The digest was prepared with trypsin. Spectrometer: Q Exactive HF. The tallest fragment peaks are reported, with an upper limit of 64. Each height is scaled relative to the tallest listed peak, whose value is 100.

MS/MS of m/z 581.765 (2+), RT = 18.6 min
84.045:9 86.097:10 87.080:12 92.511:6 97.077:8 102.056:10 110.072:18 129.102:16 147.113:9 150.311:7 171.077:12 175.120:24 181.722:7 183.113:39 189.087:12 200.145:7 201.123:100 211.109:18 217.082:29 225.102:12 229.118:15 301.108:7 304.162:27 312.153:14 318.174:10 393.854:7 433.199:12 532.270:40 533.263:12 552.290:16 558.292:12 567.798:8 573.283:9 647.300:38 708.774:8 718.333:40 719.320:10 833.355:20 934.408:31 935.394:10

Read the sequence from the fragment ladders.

With m/z 581.765 and charge 2+, the precursor has a neutral mass of 1161.515 Da.

Beginning at water plus a proton (19.018), read the y ions from the C-terminus:
y1 175.120: +156.102 = R
y2 304.162: +129.042 = E
y3 433.199: +129.037 = E
y4 532.270: +99.071 = V
y5 647.300: +115.030 = D
y6 718.333: +71.033 = A
y7 833.355: +115.022 = D
y8 934.408: +101.053 = T
Subtract the last y ion from the whole peptide (MH+): 228.11 = a gap, perhaps D + L/I, or E + V

Partial sequence: <gap 228.11>TDADVEER.

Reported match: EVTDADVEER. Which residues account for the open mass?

EV accounts for the 228.11 gap (calc. 228.111).
Calculated mass 1161.515 Da; observed 1161.515 Da.

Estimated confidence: confident, 99%
What each peak is: y1+ +R at 175.120, y2+ +E at 304.162, y3+ +E at 433.199, y4+ +V at 532.270, y5+ +D at 647.300, y6+ +A at 718.333, y7+ +D at 833.355, y8+ +T at 934.408, b2+ +EV at 229.118, b2-H2O+ at 211.109, b3-H2O+ at 312.153, a1+ at 102.056, a2+ at 201.123, TD-CO internal at 189.087, TD internal at 217.082, immonium E-H2O at 84.045